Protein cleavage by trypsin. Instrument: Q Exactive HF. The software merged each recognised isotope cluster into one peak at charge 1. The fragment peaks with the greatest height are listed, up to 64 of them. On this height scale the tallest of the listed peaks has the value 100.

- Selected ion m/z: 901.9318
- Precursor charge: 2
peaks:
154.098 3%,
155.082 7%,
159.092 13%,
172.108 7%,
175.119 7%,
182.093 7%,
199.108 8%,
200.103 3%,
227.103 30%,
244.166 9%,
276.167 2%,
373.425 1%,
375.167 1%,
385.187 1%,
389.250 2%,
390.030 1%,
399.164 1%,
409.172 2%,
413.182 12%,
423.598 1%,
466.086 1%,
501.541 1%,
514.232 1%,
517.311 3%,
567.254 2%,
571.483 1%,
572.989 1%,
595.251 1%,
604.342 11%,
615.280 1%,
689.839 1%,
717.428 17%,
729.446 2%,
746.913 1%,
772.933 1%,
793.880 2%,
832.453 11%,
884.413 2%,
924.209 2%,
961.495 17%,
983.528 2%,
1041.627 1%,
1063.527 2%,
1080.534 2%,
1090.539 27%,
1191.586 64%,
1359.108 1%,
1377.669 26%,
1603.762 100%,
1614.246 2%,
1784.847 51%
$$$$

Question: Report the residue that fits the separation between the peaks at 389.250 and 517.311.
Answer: The spacing comes out at 128.061. That corresponds to glutamine (Q), residue mass 128.059.

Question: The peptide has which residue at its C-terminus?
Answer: Residue: arginine (R).

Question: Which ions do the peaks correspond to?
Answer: 175.119 (y1 +R) | 276.167 (y2 +T) | 389.250 (y3 +L) | 517.311 (y4 +Q) | 604.342 (y5 +S) | 717.428 (y6 +L) | 832.453 (y7 +D) | 961.495 (y8 +E) | 1090.539 (y9 +E) | 1191.586 (y10 +T) | 1377.669 (y11 +W) | 1603.762 (y13 +PE) | 200.103 (b2 +QA) | 182.093 (b2-H2O) | 409.172 (b4-NH3) | 595.251 (b5-NH3) | 172.108 (a2) | 199.108 (internal PE-CO) | 227.103 (internal PE) | 413.182 (internal PEW) | 514.232 (internal PEWT) | 159.092 (immonium W)

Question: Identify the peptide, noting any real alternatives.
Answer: QAPEWTEEDLSQLTR (99%)

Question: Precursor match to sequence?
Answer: The calculated m/z comes out at 901.9314, for an error of +0.4 ppm.

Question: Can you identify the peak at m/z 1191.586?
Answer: The ion y10 accounts for m/z 1191.586: the last 10 residues (TEEDLSQLTR), charge 1+.

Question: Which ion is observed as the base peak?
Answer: m/z 1603.762: y13, the last 13 residues (PEWTEEDLSQLTR), charge 1+.